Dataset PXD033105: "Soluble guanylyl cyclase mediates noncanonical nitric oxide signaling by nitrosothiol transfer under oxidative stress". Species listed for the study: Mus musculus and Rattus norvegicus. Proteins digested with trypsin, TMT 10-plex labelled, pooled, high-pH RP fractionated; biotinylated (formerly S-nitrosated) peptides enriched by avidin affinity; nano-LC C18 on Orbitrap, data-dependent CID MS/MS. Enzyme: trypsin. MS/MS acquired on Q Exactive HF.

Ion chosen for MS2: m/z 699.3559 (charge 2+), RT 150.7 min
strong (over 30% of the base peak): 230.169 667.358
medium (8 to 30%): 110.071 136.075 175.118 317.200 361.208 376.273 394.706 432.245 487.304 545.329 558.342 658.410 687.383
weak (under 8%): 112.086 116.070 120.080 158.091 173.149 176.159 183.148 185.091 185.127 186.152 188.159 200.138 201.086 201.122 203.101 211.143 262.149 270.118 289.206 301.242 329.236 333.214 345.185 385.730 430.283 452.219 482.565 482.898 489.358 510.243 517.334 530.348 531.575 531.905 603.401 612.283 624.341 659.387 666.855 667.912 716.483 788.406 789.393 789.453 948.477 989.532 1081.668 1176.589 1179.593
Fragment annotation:
175.12,y1 +R
262.15,y2 +S
361.21,b1 +[TMT6plex]-M
432.25,b2 +A
545.33,b3 +L
658.41,b4 +L
789.45,b5 +M
989.53,b7 +AE
158.09,y1-NH3
345.19,y3-CH4SO
789.39,y7-CH4SO
333.21,a1
517.33,a3
667.36,precursor-CH4SO(2+)
112.09,immonium R-NH3
230.17,intact tag
Peptide call: [TMT6plex]-MALLMAEM[Oxidation]SR - 99%
Modifications: a TMT 6/10/11-plex tag on the N-terminus and oxidation on M8 | Chemical formula: C55[13C]4H105N14[15N]O17S3 | Error: -7.7 ppm | Explained intensity: 50% | Precursor neutral mass: 1396.697 Da